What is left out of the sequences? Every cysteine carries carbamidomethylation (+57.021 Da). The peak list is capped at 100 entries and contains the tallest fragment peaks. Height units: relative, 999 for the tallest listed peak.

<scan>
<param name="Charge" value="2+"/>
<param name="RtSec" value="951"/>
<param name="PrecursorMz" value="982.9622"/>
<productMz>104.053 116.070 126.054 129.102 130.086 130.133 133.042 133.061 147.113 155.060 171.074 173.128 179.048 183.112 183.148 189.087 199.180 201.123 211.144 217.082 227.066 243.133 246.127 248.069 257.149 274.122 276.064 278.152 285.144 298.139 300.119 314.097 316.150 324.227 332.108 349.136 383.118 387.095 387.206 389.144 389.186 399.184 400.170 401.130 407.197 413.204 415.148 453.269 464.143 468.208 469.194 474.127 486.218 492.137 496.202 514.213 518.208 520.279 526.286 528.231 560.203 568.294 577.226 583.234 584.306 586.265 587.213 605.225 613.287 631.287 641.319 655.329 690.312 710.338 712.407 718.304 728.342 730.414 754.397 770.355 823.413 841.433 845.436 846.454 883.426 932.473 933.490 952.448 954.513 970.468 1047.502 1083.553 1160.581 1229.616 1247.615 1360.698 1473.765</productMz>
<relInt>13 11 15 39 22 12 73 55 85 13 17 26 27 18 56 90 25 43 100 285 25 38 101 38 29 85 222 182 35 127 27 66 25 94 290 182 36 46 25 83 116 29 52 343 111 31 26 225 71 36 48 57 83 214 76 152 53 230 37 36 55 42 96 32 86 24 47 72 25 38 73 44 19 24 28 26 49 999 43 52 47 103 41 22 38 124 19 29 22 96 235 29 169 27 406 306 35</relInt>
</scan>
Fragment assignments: 147.11 -> y1 +K | 278.15 -> y2 +M | 407.20 -> y3 +E | 520.28 -> y4 +L | 730.41 -> y6 +PL | 845.44 -> y7 +D | 932.47 -> y8 +S | 1047.50 -> y9 +D | 1160.58 -> y10 +L | 1247.62 -> y11 +S | 1360.70 -> y12 +L | 217.08 -> b2 +SE | 332.11 -> b3 +D | 492.14 -> b4 +C | 605.23 -> b5 +I | 718.30 -> b6 +L | 129.10 -> y1-H2O | 130.09 -> y1-NH3 | 389.19 -> y3-H2O | 712.41 -> y6-H2O | 1229.62 -> y11-H2O | 314.10 -> b3-H2O | 474.13 -> b4-H2O | 587.21 -> b5-H2O | 189.09 -> a2 | 464.14 -> a4 | 577.23 -> a5 | 690.31 -> a6 | 173.13 -> LS-CO internal | 183.11 -> LS-H2O internal | 183.15 -> PL-CO internal | 201.12 -> LS internal | 211.14 -> PL internal | 243.13 -> LE internal | 246.13 -> CI-CO internal | 248.07 -> DC-CO internal | 274.12 -> CI internal | 276.06 -> DC internal | 298.14 -> SLD-H2O internal | 300.12 -> SDP internal | 316.15 -> SLD internal | 324.23 -> PLL internal | 387.21 -> CIL internal | 413.20 -> SDPL internal | 415.15 -> DSDP internal | 453.27 -> PLLE internal | 584.31 -> PLLEM internal | 104.05 -> imm M | 133.04 -> imm C(cam)
Call: SEDCILSLDSDPLLEMK
Conf.: 99%
Could also be: none found
Modifications: only the fixed ones; Elemental formula: C82H137N19O32S2; Calculated mass: 1963.9118 Da; Mass error: -1.0 ppm; Observed mass: 1963.910 Da

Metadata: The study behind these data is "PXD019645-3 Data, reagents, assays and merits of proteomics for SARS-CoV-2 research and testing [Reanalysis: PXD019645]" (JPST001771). The study provides deep proteomes of cell line models used in SARS-CoV-2 research (Calu-3, Caco-2, ACE2-transfected A549, Vero E6) and follows proteome changes upon SARS-CoV-2 infection of Vero E6 cells. It also builds spectral libraries for DIA and PRM assays of viral proteins. Sample details: material: cells. Proteins were subjected to digestion with trypsin. The data come from Orbitrap Fusion Lumos.